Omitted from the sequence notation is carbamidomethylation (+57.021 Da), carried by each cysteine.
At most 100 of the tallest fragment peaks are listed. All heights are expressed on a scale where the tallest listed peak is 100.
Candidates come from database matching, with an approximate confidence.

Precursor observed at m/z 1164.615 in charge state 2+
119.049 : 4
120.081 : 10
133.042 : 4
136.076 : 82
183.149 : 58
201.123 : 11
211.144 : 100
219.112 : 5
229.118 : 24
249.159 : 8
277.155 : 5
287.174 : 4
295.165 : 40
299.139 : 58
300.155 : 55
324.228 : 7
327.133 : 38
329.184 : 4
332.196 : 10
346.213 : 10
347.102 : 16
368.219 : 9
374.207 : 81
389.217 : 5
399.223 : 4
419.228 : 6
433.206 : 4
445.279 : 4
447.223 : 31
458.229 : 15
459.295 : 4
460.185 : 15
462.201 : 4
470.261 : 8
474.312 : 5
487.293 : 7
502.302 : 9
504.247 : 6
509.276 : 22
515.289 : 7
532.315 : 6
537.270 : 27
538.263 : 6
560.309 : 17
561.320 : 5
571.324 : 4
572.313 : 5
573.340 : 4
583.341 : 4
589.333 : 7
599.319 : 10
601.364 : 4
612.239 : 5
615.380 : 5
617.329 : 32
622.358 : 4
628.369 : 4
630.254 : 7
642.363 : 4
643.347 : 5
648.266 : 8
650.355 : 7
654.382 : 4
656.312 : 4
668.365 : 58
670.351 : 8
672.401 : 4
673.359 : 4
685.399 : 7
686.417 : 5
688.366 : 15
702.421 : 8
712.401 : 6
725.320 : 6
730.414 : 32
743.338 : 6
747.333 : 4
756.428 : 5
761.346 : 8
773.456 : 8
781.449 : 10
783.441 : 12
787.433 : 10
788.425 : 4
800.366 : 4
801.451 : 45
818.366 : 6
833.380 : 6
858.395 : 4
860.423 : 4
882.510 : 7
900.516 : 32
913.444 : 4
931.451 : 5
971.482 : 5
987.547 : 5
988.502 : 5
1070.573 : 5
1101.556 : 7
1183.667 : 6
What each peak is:
ion	m/z
imm. F	120.081
imm. C(cam)	133.042
imm. Y	136.076
LP-CO internal	183.149
a2	201.123
LP internal	211.144
AF internal	219.112
b2	229.118
y2-H2O	277.155
y2	295.165
YY-CO internal	299.139
b3	300.155
LPL internal	324.228
YY internal	327.133
LAF internal	332.196
CGE internal	347.102
PLY internal	374.207
AFLG internal	389.217
a4	419.228
LAFL internal	445.279
b4	447.223
y3	458.229
LCGE internal	460.185
STLC internal	462.201
LPLY internal	487.293
a5	532.315
PLYY internal	537.270
b5	560.309
a6	589.333
b6-H2O	599.319
b6	617.329
y5	668.365
a7	702.421
b7-H2O	712.401
b7	730.414
a8	773.456
y6	781.449
b8-H2O	783.441
b8	801.451
b9-H2O	882.510
b9	900.516
b10	987.547
b12-H2O	1183.667
Candidate: DLAFLGLAVSTLCGELPLYYI [99%]
PTMs: only the fixed ones; Elemental formula: C110H170N22O31S; Calculated mass: 2327.2123 Da; Explained intensity: 75%; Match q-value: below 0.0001; Species: Mus musculus; Precursor neutral mass: 2327.215 Da

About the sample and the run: The sample was prepared from Mus musculus. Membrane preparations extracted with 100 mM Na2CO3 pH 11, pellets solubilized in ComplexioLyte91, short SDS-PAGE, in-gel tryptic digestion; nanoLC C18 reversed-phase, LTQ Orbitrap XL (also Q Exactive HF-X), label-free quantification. Digestion was done with trypsin.